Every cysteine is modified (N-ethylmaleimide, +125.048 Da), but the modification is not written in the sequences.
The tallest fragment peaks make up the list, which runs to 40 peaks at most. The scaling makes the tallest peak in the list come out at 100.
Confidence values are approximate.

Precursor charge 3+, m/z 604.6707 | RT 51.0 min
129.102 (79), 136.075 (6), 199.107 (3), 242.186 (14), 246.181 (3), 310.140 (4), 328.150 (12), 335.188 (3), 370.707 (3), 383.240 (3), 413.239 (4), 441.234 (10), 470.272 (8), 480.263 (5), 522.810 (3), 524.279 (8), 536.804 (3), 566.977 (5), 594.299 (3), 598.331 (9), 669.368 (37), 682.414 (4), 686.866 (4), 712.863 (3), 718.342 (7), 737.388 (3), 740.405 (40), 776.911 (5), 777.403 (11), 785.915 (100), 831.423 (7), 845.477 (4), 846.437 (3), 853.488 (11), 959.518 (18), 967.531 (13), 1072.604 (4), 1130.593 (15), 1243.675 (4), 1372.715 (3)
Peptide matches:
- IKPTEIYNLAAQSHVK [0.99]
Modified residues: none
Chemical formula: C82H134N22O24
Matched intensity: 95%
Observed mass: 1810.990 Da
Termini: one end was not made by the enzyme
Annotation: y1-H2O (129.10); immonium Y (136.08); internal PT (199.11); b2 (242.19); y2 (246.18); internal PTE-H2O (310.14); internal PTE (328.15); y6^2 (335.19); y7^2 (370.71); y3 (383.24); internal PTEI (441.23); y4 (470.27); b8^2 (480.26); y14^3 (524.28); b9^2 (536.80); y15^3 (566.98); y5 (598.33); y6 (669.37); b6 (682.41); y12^2 (686.87); internal PTEIYN (718.34); y13^2 (737.39); y7 (740.41); y14-H2O^2 (776.91); y14-NH3^2 (777.40); y14^2 (785.92); b7 (845.48); y8 (853.49); b8 (959.52); y9 (967.53); b9 (1072.60); y10 (1130.59); y11 (1243.68); y12 (1372.72)

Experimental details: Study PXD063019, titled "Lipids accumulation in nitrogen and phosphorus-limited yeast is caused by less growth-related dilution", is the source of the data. The study's record names Yarrowia lipolytica and Rhodotorula toruloides. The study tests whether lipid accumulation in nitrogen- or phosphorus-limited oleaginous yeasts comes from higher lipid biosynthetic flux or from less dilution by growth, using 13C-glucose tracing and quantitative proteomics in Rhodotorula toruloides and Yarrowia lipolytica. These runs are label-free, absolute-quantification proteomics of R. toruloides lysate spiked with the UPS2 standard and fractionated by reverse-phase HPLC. Sample details: strain: IFO0880; material: cells; method: label-free data-dependent acquisition, Orbitrap Fusion Lumos. The peptides come from proteins digested with trypsin. MS2 fragmentation method: HCD.